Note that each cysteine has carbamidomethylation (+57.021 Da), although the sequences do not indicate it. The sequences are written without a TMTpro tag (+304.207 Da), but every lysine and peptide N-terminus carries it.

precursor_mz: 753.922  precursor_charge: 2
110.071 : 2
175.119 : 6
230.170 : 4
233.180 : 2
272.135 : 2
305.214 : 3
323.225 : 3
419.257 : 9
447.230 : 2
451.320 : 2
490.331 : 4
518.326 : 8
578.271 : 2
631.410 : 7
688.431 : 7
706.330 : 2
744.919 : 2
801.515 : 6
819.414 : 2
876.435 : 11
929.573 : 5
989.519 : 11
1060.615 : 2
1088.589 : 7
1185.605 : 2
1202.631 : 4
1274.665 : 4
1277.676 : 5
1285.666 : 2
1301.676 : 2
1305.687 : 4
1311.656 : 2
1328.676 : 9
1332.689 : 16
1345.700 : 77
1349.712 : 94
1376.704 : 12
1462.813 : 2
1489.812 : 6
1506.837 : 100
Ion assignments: 1506.837 p | 876.435 y(8) | 989.519 y(9) | 419.257 b(1) | 518.326 b(2) | 688.431 b(4) | 631.410 b(3) | 1088.589 y(10) | 175.119 y(1) | 801.515 b(5) | 929.573 b(6) | 490.331 a(2) | 305.214 cleaved tag | 706.330 y(6) | 272.135 y(2)-NH3 | 578.271 y(5) | 447.230 y(4) | 744.919 p-H2O²⁺ | 1060.615 b(7) | 819.414 y(7)
Peptide call: NVIGLQMGTNR [very strong, 99%]
PTMs: only the fixed ones | Theoretical neutral mass: 1505.8309 Da | Share of listed intensity explained: 44% | Bond coverage: 8 of 10 | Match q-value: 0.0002 | Source protein: Transgelin-2 (Tagln2, Q5XFX0) | Stretches of unproven order: G8-N10

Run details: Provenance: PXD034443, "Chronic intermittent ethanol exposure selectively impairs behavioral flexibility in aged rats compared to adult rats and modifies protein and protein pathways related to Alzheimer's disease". Source species: Rattus norvegicus. Recorded for this sample: material: hippocampus; time: aged (70 weeks old at start); tmt mix: ethanol gavage and water gavage rats; fraction: 11. Proteins were cut into peptides with trypsin. Instrument | Q Exactive HF.